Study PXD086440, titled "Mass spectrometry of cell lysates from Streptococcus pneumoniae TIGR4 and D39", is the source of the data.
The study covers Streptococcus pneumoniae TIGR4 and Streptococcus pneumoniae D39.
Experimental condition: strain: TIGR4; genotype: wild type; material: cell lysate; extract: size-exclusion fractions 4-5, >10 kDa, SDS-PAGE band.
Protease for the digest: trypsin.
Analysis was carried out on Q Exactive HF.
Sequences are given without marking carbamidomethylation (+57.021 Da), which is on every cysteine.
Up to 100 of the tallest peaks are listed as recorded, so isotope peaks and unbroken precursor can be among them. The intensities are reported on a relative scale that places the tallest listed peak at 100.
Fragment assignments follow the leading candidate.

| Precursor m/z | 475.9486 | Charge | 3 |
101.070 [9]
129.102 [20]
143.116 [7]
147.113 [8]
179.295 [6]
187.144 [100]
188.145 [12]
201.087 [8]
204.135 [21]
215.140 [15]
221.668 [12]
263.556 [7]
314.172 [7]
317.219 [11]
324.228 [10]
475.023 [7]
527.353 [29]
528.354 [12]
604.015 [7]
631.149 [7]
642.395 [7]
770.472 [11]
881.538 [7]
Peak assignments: y1 (147.113), y2 (204.135), y3 (317.219), y5 (527.353), y6 (642.395), y7 (770.472), b2 (215.140), y1-H2O (129.102), a2 (187.144), int EA (201.087), int LEA (314.172), int PLL (324.228), immonium Q (101.070), a2 isotope (188.145), y5 isotope (528.354)
Possible sequences:
1. TLEALQKDPLLGK - 50%
2. TIEALQKDPLLGK - 50%